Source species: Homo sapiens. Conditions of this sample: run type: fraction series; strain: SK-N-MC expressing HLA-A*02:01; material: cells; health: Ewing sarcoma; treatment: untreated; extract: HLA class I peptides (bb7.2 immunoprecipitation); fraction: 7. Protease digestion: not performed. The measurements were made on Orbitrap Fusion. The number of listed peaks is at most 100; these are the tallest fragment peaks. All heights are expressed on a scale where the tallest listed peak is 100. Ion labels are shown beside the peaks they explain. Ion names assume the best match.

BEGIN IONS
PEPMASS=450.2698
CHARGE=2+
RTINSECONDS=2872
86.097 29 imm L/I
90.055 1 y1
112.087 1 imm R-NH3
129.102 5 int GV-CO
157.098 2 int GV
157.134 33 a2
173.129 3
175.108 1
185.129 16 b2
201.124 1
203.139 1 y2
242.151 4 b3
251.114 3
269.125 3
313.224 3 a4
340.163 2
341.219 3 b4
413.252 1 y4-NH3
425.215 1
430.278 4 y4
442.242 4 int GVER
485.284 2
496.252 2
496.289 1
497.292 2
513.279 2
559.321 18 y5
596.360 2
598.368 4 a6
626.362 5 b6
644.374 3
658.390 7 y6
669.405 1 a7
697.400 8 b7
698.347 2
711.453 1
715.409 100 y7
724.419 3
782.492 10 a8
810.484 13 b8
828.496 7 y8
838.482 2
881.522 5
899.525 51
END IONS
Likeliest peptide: ALGVERALA (confidence 99%)
PTMs: none
Elemental formula: C39H70N12O12
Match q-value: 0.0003
Protein: All-trans retinoic acid-induced differentiation factor (ATRAID, Q6UW56)
Location: 22-30
Taxon: Homo sapiens
Measured neutral mass: 898.525 Da